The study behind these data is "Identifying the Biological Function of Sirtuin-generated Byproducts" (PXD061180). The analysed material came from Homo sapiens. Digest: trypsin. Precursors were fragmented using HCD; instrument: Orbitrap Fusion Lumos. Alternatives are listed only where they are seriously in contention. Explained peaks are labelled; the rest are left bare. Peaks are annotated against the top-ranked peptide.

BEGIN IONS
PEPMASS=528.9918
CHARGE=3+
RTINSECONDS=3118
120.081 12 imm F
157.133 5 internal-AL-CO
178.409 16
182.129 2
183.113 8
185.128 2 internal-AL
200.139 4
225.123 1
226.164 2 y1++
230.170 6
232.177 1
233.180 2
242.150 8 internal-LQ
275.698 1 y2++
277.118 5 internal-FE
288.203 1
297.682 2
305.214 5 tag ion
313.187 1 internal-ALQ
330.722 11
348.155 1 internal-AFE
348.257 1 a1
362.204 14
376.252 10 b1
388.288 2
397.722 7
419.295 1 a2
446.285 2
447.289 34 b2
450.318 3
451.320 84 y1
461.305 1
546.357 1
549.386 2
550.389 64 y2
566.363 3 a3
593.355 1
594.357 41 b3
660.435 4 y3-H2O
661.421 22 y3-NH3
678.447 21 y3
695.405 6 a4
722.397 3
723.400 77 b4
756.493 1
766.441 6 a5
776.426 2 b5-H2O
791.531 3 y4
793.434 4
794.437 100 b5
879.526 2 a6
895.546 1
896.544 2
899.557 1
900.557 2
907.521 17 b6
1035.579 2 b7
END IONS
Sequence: [TMTpro]-AAFEALQVK[TMTpro], confident
Mods: a TMTpro tag on the N-terminus and a TMTpro tag on K9; Elemental formula: C61[13C]14H123N13[15N]4O19; Mass error: +0.2 ppm; Share of listed intensity explained: 84%; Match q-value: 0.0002; Precursor neutral mass: 1583.954 Da